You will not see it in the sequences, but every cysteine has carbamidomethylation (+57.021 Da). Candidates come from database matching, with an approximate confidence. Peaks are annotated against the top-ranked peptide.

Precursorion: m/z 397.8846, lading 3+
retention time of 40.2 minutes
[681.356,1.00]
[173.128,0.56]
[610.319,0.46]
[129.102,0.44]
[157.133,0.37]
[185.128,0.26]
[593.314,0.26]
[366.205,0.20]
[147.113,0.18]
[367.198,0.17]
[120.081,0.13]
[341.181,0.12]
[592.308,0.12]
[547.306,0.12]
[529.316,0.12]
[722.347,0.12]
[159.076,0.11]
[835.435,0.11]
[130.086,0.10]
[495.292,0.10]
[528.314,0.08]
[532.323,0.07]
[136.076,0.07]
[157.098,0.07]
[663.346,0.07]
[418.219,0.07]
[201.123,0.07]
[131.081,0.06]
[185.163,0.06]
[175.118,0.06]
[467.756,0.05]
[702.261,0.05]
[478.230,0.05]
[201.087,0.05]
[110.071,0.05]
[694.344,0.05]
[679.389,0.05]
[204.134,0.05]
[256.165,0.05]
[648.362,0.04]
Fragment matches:
147.113  y1 +K
722.347  y6
835.435  y7 +L
418.219  y7^2+
467.756  y8^2+ +V
159.076  b2 +TG
129.102  y1-H2O
130.086  y1-NH3
131.081  a2
Match: TGVVLSNKMDK
Probability correct: 0.90
Mods: none
Molecular formula: C50H90N14O17S
Monoisotopic mass: 1190.6329 Da
Protein match: Small ribosomal subunit protein uS17 (rpsQ, A0A3E4NMX8)
Taxon: Bacteroides xylanisolvens
Precursor neutral mass: 1190.632 Da

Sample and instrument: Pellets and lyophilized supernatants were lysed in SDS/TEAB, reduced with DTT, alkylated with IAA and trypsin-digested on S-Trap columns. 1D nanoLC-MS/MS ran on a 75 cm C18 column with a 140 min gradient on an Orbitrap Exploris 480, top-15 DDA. Enzyme: trypsin. The instrument in this experiment was Orbitrap Exploris 480; ions were fragmented by HCD.